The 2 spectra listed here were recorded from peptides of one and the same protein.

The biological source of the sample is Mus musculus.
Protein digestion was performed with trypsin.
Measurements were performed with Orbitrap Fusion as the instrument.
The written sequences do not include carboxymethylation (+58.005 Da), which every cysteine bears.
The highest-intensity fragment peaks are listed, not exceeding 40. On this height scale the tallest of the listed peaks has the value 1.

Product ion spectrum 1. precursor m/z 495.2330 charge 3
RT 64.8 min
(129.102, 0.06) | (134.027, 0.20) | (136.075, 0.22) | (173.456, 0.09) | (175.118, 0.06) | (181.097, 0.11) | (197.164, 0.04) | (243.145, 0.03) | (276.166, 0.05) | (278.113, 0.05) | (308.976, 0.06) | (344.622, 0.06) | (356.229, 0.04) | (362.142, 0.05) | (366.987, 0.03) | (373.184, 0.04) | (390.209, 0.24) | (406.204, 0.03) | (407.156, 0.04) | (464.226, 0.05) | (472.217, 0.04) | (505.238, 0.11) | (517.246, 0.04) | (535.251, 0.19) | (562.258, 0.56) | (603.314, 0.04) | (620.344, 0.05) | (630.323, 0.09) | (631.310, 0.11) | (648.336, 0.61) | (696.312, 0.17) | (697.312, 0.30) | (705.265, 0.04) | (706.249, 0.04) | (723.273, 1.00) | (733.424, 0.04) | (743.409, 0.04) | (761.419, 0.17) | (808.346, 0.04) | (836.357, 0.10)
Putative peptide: KNYELLCGDNTR (confident)
What each peak is: 136.075 Imm-Y; 175.118 y1; 243.145 b2; 276.166 y2; 278.113 NY internal; 362.142 y6^2+; 373.184 y3-17; 390.209 y3; 406.204 b3; 407.156 NYE internal; 505.238 y4; 517.246 b4-18; 535.251 b4; 562.258 y5; 620.344 a5; 630.323 b5-18; 631.310 b5-17; 648.336 b5; 705.265 y6-18; 706.249 y6-17; 723.273 y6; 733.424 a6; 743.409 b6-18; 761.419 b6; 836.357 y7

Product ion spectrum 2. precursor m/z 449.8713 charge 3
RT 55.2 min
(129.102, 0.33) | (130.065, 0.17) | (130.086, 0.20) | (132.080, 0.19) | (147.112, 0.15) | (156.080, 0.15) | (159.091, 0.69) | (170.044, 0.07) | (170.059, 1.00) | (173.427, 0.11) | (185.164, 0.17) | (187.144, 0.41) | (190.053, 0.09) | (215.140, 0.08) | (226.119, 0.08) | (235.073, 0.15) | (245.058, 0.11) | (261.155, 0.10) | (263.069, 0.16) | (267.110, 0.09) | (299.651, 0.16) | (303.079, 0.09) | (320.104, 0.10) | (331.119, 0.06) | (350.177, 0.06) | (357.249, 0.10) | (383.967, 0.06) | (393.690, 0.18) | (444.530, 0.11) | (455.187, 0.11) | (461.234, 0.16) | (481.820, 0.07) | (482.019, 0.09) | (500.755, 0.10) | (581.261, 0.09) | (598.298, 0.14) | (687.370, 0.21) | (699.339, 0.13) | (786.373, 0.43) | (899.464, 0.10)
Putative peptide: WCTISTHEANK (confident)
What each peak is: 129.102 y1-18; 130.086 y1-17; 147.112 y1; 159.091 Imm-W; 261.155 y2; 299.651 y5^2+; 320.104 a2; 350.177 y6^2+; 393.690 y7^2+; 455.187 STHE internal; 461.234 y4; 500.755 y9^2+; 581.261 y10^2+; 598.298 y5; 699.339 y6; 786.373 y7; 899.464 y8

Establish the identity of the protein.
Serotransferrin (TF, Q29443, Bos taurus).

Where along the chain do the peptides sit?
WCTISTHEANK (27-37), KNYELLCGDNTR (244-255).

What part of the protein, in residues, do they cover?
3% of the sequence (23 out of 704 residues).